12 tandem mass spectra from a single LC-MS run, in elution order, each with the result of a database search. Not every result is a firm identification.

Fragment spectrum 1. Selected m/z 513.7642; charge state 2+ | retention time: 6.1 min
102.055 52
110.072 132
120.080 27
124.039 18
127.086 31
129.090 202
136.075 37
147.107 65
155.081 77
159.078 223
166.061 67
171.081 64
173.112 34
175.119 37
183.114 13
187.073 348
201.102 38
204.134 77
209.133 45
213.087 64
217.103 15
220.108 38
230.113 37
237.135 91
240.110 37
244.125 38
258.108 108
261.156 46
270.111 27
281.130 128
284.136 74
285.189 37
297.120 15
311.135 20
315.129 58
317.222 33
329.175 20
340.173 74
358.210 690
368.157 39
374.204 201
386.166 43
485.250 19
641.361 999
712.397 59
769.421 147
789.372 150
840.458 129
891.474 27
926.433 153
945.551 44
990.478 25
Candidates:
#1 GEAGAP[Oxidation]GIPGGK, 55%
#2 GEAGAPGIP[Oxidation]GGK, 20%
Positional isomers that this scan does not fully resolve.
Ions assigned for the leading candidate: 102.055: immonium E, 127.086: int PG-CO, 155.081: int PG, 159.078: a2, 187.073: b2, 204.134: y2, 230.113: a3, 244.125: y3-NH3, 258.108: b3, 261.156: y3, 297.120: b4-H2O, 315.129: b4, 358.210: y4, 368.157: b5-H2O, 386.166: b5, 485.250: y11++, 641.361: y7, 712.397: y8, 769.421: y9, 840.458: y10

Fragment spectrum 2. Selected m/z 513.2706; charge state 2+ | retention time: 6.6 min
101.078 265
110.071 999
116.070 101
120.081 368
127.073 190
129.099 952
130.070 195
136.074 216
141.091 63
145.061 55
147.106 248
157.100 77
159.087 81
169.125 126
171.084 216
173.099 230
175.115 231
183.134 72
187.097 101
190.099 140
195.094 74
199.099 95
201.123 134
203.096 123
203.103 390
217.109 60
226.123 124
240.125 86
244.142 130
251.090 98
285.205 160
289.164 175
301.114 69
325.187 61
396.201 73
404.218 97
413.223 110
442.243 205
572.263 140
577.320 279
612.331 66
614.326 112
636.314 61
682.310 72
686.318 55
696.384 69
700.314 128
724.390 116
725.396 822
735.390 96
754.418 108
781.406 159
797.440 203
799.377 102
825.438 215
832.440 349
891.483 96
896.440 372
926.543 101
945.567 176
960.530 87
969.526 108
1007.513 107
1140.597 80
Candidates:
#1 KPVQMM[Oxidation]FK selected as M+1, 55%
#2 KPVQM[Oxidation]MFK selected as M+1, 20%
Positional isomers that this scan does not fully resolve.
Ions assigned for the leading candidate: 120.081: immonium F, 572.263: y4, 636.314: y5-CH4SO, 700.314: y5, 735.390: y6-CH4SO, 799.377: y6, 832.440: y7-CH4SO, 896.440: y7

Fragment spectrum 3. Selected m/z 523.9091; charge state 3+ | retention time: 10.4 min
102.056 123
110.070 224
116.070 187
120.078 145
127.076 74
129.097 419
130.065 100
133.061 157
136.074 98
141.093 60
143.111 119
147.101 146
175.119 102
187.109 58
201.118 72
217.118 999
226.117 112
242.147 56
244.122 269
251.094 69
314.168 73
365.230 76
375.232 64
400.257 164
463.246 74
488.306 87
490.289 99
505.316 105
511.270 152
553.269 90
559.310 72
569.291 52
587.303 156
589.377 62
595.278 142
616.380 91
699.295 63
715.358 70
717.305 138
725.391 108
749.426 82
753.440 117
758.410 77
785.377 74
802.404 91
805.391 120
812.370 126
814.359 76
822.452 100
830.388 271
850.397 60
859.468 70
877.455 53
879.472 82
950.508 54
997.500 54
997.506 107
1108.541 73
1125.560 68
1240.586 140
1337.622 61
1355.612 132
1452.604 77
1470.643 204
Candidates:
#1 TYDFLSSFKDSCR selected as M+1, 35%
Ions assigned: 120.078: immonium F, 136.074: immonium Y, 175.119: y1, 595.278: y10++, 814.359: b7

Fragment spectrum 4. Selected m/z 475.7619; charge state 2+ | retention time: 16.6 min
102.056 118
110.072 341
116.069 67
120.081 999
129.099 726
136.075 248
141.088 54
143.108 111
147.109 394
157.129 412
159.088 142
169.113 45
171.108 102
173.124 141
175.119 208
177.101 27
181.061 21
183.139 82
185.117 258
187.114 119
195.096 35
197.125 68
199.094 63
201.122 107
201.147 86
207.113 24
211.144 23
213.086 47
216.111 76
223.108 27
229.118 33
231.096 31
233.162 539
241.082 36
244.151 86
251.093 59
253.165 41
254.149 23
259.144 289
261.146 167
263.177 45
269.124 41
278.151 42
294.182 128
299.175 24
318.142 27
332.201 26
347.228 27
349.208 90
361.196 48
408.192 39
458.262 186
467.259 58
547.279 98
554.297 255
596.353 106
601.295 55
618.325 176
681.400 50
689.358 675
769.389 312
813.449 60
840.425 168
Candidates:
#1 FIAAGSLDR selected as M+1, 95%
Ions assigned: 120.081: immonium F, 175.119: y1, 233.162: a2, 332.201: b3, 547.279: b6, 601.295: y6-NH3, 618.325: y6, 689.358: y7

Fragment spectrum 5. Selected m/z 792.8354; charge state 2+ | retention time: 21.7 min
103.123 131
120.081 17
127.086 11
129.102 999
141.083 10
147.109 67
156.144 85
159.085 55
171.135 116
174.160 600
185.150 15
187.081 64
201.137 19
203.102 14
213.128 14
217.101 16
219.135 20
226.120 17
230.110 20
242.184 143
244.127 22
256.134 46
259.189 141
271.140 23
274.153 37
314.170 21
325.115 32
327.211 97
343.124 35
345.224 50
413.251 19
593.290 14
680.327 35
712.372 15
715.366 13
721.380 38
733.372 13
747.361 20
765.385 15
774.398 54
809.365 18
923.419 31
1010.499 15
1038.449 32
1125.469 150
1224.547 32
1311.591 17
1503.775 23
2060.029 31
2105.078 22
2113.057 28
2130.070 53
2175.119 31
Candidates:
#1 DASSVSDNESDW[Dioxidation]LK, 40%
Ions assigned: 129.102: y1-H2O, 343.124: b4-H2O, 593.290: y4, 680.327: y5, 809.365: y6, 923.419: y7, 1038.449: y8, 1125.469: y9, 1224.547: y10, 1311.591: y11

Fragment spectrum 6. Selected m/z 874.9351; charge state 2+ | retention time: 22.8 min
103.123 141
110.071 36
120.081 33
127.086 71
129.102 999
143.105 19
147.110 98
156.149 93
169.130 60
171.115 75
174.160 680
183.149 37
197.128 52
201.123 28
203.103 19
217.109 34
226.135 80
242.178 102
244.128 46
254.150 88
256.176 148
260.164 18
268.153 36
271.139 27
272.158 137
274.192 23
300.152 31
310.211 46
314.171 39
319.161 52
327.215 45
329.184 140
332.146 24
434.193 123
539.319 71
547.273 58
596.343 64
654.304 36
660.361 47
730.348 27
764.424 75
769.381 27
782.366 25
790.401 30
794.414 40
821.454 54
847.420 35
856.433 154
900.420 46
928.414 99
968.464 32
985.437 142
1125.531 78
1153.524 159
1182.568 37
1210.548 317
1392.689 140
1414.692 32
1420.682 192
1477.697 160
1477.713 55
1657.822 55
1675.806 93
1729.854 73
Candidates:
#1 SGDRGETGPAGPAGPIGPVG, 90%
Ions assigned: 254.150: y3-H2O, 272.158: y3, 329.184: y4, 539.319: y6, 596.343: y7, 654.304: b15++, 730.348: b17-H2O++, 764.424: y9, 821.454: y10, 900.420: a10, 928.414: b10, 985.437: b11, 1125.531: a13, 1153.524: b13, 1210.548: b14, 1392.689: a16, 1420.682: b16, 1477.697: b17

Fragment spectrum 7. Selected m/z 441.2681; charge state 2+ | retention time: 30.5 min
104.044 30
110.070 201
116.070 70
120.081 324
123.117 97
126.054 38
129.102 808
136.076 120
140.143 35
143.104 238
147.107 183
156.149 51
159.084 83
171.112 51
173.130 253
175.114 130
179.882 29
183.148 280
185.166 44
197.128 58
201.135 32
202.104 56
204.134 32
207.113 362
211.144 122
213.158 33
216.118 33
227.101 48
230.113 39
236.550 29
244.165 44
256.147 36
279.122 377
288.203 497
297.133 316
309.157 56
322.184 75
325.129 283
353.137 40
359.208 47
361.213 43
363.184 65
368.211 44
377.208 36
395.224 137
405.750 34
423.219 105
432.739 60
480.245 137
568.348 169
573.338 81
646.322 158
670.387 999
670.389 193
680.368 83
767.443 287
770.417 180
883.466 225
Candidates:
#1 LPPGLDIR selected as M+1, 95%
Ions assigned: 183.148: a2, 211.144: b2, 288.203: y2, 480.245: int PPGLD, 573.338: y5, 670.387: y6, 767.443: y7

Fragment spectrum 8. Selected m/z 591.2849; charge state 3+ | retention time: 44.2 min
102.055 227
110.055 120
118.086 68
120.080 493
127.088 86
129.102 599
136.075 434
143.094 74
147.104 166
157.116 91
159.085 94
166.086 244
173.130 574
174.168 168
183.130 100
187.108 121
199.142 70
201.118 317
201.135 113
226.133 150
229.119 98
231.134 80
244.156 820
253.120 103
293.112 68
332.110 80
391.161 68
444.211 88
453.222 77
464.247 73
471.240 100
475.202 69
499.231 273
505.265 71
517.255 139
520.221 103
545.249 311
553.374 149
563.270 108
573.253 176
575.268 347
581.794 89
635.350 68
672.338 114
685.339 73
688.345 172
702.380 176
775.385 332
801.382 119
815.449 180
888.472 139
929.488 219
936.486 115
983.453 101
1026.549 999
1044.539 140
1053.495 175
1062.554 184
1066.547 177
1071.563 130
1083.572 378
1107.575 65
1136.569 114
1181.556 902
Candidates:
#1 TVENFYELSISEDPK selected as M+1, 80%
Ions assigned: 102.055: immonium E, 120.080: immonium F, 129.102: y1-H2O, 136.075: immonium Y, 173.130: a2, 332.110: int SED, 391.161: int ENF, 444.211: b4, 575.268: y5, 775.385: y7, 888.472: y8

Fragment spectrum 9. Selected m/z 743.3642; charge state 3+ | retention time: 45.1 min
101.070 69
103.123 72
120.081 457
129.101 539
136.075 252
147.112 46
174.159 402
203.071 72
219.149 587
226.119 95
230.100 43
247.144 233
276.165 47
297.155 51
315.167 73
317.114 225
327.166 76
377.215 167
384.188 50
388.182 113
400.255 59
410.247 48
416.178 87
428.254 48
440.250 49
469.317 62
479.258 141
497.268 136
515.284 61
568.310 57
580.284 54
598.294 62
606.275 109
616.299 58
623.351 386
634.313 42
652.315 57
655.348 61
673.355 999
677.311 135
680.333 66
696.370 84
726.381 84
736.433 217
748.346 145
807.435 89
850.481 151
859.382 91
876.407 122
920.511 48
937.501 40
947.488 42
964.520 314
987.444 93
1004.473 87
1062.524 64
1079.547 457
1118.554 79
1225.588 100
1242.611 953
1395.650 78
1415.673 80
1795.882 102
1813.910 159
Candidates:
#1 SDNVPQTLQQLQQAASNEEK, 90%
Ions assigned: 101.070: immonium Q, 129.101: y1-H2O, 147.112: y1, 317.114: b3, 388.182: a4, 416.178: b4, 606.275: y5, 677.311: y6, 748.346: y7, 859.382: y8-NH3, 876.407: y8, 947.488: y17-H2O++, 987.444: y9-NH3, 1004.473: y9, 1062.524: y19-NH3++, 1795.882: y16-NH3

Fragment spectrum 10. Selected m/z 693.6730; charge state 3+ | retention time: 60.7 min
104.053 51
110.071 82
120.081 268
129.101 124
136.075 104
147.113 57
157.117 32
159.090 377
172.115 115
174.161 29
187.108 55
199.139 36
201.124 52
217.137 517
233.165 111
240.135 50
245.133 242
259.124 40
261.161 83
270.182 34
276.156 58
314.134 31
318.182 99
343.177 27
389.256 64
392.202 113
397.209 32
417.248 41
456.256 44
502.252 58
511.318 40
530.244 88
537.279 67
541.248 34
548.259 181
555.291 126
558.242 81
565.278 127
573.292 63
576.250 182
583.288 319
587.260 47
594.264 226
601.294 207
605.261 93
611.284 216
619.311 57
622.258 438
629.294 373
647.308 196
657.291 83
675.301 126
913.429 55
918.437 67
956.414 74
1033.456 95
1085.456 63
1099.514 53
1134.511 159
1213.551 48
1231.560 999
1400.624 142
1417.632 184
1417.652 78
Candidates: unknown

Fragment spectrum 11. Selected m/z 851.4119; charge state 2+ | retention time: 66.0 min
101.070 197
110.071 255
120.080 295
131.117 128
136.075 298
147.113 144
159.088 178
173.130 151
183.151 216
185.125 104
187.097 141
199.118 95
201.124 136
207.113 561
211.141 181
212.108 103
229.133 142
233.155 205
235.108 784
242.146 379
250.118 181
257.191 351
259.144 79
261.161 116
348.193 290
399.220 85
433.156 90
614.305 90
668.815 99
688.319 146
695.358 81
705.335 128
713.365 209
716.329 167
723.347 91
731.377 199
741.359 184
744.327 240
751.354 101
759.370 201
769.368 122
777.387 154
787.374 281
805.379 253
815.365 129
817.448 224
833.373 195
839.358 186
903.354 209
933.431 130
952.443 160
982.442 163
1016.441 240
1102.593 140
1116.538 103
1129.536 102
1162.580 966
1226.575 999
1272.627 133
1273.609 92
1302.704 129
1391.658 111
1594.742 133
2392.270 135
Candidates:
#1 SFLQPLLSD[Dehydrated]DYFM[Oxidation]K, 30%
#2 SFLQPLLSDD[Dehydrated]YFM[Oxidation]K, 30%
#3 SFLQPLLS[Dehydrated]DDYFM[Oxidation]K, 25%
Positional isomers that this scan does not fully resolve.
Ions assigned for the leading candidate: 101.070: immonium Q, 120.080: immonium F, 136.075: immonium Y, 147.113: y1, 207.113: a2, 235.108: b2, 348.193: b3, 668.815: y11-H2O++, 839.358: y7-CH4SO, 903.354: y7, 952.443: y8-CH4SO, 1016.441: y8, 1129.536: y9, 1162.580: y10-CH4SO, 1226.575: y10, 1391.658: b12-NH3

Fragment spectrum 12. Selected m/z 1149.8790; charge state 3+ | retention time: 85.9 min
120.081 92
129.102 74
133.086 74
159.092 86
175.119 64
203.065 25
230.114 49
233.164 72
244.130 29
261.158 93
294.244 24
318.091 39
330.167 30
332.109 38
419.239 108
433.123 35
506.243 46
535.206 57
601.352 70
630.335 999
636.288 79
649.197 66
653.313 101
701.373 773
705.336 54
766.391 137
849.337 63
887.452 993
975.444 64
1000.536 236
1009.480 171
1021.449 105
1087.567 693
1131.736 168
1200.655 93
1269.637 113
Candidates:
#1 FLFNMIQDFLTDLSEDSDDISIWAPNPFR selected as M+1, 90%
Ions assigned: 120.081: immonium F, 159.092: immonium W, 175.119: y1, 203.065: int DS, 233.164: a2, 261.158: b2, 318.091: int DSD, 330.167: int LTD, 332.109: int SED, 419.239: y3, 433.123: int DSDD, 506.243: int LFNM, 630.335: y5, 636.288: b5-NH3, 653.313: b5, 701.373: y6, 766.391: b6, 887.452: y7, 1000.536: y8, 1009.480: b8, 1087.567: y9, 1200.655: y10, 1269.637: b10

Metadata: The digestion used trypsin.